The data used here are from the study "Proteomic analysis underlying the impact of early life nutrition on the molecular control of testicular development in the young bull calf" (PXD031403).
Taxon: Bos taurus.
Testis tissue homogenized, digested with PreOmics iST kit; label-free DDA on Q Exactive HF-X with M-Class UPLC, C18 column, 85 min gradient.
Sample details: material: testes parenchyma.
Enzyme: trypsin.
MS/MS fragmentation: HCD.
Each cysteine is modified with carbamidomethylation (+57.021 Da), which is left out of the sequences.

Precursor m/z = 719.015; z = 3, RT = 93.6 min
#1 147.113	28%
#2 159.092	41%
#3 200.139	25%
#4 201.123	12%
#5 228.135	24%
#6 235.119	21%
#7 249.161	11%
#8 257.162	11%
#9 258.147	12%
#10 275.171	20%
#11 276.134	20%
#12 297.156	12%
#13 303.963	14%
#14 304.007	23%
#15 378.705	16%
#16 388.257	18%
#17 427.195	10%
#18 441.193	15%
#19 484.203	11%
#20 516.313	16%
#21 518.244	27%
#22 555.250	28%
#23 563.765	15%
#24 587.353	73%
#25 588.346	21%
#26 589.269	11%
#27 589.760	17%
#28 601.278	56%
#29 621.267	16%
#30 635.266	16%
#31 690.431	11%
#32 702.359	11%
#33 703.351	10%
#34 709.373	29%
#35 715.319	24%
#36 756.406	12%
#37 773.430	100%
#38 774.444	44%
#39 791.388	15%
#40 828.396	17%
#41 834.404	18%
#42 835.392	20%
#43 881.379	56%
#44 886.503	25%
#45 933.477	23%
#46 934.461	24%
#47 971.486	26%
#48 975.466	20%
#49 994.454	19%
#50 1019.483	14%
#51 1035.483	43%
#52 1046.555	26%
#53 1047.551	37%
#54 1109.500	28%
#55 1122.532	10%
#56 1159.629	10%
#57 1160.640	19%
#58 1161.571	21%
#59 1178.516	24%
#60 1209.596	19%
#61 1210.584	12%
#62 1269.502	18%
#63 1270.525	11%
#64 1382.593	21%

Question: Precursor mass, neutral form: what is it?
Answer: With 1.00728 as the proton mass, (m/z − 1.00728) × 3 = 2154.023 Da.

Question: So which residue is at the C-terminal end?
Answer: Lysine (K).

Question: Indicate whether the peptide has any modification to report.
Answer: No, none to report.

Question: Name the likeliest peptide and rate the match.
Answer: {"PHPQEEYLDCLWAQIQK": "99%"}

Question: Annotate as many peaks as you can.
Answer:
m/z 147.113: y1
m/z 275.171: y2
m/z 388.257: y3
m/z 516.313: y4
m/z 587.353: y5
m/z 773.430: y6
m/z 886.503: y7
m/z 1046.555: y8
m/z 1161.571: y9
m/z 235.119: b2
m/z 589.269: b5
m/z 881.379: b7
m/z 441.193: b7²⁺
m/z 994.454: b8
m/z 1109.500: b9
m/z 555.250: b9²⁺
m/z 1269.502: b10
m/z 635.266: b10²⁺
m/z 1382.593: b11
m/z 257.162: y2-H2O
m/z 258.147: y2-NH3
m/z 756.406: y6-NH3
m/z 378.705: y6-NH3²⁺
m/z 484.203: PQEE internal
m/z 159.092: imm(W)

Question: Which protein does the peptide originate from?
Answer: Nuclear cap binding protein subunit 1 (NCBP1, A0AAA9RYB6), residues 226 to 242.